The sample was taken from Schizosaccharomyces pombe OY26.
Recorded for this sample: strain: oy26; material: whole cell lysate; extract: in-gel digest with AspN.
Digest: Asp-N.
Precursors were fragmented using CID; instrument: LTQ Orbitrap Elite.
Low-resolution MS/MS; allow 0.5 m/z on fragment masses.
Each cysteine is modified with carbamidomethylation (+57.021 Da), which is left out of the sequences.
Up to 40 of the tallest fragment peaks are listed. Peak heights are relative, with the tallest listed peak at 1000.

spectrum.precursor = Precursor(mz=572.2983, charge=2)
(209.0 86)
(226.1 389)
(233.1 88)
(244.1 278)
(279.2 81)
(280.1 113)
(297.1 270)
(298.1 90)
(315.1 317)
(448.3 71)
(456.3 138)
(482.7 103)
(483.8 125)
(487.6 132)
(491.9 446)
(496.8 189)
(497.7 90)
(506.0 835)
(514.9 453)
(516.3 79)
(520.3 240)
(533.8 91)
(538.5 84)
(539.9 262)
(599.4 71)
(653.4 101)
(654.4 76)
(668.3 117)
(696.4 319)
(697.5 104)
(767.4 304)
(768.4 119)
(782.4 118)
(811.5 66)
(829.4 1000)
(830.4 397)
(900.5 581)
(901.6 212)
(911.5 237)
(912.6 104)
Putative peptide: DKAPKIEEVD - almost certain
Elemental formula: C49H82N12O19 | Theoretical neutral mass: 1142.5819 Da | Mass error: +0.1 ppm | Share of listed intensity explained: 62% | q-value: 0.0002 | Source protein: Heat shock protein 90 homolog (swo1, P41887) | Organism: Schizosaccharomyces pombe | Order not fixed by the main ion series: P4-I6, V9-D10
Peaks accounted for:
226.1 → b2-H2O
233.1 → y2
244.1 → b2
297.1 → b3-H2O
315.1 → b3
456.3 → b8++
506.0 → b9++ or y9-H2O++
514.9 → y9++
653.4 → b6
782.4 → b7
811.5 → y7-H2O
829.4 → y7
830.4 → y7 M+1
900.5 → y8
901.6 → y8 M+1
911.5 → b8
912.6 → b8 M+1